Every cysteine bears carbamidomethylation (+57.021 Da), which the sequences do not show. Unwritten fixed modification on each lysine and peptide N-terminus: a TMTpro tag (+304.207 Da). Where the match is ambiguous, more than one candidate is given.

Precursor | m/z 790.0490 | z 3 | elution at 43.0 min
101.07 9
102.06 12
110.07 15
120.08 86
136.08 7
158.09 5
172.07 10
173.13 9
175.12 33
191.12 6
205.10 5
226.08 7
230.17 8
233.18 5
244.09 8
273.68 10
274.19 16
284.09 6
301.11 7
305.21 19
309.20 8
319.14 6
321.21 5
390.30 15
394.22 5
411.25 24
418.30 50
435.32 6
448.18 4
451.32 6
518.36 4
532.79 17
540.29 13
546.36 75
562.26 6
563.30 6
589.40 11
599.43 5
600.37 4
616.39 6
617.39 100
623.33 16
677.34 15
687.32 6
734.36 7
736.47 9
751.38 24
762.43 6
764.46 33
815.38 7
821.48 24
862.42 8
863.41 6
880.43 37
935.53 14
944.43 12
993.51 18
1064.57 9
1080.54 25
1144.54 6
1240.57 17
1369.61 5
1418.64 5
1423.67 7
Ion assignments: 175.12 y(1), 274.19 y(2), 411.25 y(3), 540.29 y(4), 687.32 y(5), 815.38 y(6), 944.43 y(7), 1144.54 y(9), 418.30 b(1), 546.36 b(2), 617.39 b(3), 764.46 b(4), 821.48 b(5), 935.53 b(6), 1064.57 b(7), 158.09 y(1)-NH3, 394.22 y(3)-NH3, 623.33 y(5)-CH4SO, 751.38 y(6)-CH4SO, 880.43 y(7)-CH4SO, 993.51 y(8)-CH4SO, 1080.54 y(9)-CH4SO, 1240.57 y(10)-CH4SO, 1369.61 y(11)-CH4SO, 600.37 b(3)-NH3, 390.30 a(1), 518.36 a(2), 589.40 a(3), 736.47 a(4), 172.07 internal GN, 205.10 internal FG, 226.08 internal NE-H2O, 244.09 internal NE, 301.11 internal GNE, 319.14 internal FGN, 448.18 internal FGNE, 101.07 imm Q, 102.06 imm E, 110.07 imm H, 120.08 imm F, 305.21 cleaved tag
Rank 1: LQAFGNECSIEQM[Oxidation]EHVR
Chance of being right: 99%
Modifications: oxidation on M13 | Formula: C93[13C]7H159N27[15N]2O33S2 | Calculated monoisotopic mass: 2367.1272 Da | Intensity explained: 83% | Backbone bonds with an ion: 15 of 16 | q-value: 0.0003 | Protein's organism: Homo sapiens | Observed mass: 2367.125 Da

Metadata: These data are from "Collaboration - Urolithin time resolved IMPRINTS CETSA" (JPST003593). The sample derives from Homo sapiens. Experimental condition: strain: HEK293; material: cells; fraction: 8. Proteins were proteolysed with trypsin. The instrument in this experiment was Q Exactive; ions were fragmented by HCD.